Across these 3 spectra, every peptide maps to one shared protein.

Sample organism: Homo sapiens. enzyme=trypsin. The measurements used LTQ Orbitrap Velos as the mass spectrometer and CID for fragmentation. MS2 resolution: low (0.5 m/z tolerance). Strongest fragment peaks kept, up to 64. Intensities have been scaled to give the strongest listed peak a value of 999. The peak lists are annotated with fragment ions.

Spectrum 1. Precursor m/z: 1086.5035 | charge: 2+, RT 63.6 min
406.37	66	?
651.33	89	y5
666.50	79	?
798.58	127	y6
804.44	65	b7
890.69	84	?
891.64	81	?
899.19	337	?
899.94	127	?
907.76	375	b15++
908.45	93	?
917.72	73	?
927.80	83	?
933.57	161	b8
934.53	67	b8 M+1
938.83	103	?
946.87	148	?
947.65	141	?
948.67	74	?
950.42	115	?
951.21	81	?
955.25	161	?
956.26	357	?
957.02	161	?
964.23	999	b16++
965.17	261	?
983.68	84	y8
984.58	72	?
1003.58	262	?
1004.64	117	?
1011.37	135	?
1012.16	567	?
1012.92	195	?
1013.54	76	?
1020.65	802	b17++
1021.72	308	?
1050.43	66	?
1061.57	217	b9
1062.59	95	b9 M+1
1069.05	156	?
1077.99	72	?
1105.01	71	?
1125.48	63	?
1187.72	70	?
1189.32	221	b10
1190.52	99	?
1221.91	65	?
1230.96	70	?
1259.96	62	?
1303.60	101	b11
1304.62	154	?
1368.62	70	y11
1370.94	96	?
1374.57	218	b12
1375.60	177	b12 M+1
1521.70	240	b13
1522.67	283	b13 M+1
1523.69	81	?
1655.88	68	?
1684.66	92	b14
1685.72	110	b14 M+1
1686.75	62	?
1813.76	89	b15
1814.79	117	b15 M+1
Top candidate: ADNNFNKEQQNAFYEILN
Reliability: confident

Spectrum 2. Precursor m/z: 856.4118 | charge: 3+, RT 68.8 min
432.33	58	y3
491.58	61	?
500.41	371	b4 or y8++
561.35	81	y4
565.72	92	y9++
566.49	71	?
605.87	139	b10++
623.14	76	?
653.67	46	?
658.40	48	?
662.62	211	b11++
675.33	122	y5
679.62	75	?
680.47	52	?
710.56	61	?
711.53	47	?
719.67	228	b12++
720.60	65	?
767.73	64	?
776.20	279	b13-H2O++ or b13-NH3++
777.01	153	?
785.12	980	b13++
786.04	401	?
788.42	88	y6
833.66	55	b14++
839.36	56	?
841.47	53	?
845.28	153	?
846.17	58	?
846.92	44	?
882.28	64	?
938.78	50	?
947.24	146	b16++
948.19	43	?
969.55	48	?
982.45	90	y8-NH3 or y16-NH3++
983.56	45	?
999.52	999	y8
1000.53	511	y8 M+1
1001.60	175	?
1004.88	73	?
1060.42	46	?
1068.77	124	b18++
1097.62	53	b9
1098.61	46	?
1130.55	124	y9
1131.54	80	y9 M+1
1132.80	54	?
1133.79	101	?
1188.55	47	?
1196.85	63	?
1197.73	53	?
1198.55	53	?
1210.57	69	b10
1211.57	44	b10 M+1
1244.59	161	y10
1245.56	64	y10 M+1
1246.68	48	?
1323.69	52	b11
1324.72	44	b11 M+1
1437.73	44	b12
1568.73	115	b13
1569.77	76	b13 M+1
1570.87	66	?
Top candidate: KDQQSAFYEILNMPNLNEEQR
Reliability: confident

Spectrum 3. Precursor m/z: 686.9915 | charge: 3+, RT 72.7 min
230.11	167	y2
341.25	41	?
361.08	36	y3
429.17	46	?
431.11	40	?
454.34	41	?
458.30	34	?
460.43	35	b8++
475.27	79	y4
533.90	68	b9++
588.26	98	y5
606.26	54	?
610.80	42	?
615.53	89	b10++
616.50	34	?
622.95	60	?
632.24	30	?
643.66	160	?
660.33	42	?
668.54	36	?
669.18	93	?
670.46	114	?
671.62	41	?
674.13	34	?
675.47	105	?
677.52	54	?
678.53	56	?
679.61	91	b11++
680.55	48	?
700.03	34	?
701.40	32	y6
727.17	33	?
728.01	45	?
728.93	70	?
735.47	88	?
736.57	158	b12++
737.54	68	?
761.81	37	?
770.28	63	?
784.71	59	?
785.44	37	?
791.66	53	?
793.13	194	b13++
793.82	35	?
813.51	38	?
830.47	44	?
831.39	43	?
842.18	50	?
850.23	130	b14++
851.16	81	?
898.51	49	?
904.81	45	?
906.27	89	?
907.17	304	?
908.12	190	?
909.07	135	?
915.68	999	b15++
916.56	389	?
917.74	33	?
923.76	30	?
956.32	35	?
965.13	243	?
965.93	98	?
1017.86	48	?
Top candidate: FNKDQQSAFYEILNMPN
Reliability: confident

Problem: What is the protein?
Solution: Immunoglobulin G-binding protein A (spa, P38507, Staphylococcus aureus).

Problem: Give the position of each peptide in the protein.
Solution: FNKDQQSAFYEILNMPN (100-116), KDQQSAFYEILNMPNLNEEQR (102-122), ADNNFNKEQQNAFYEILN (154-171).

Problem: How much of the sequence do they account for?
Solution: Sequence coverage is 8% (41 of 508 residues).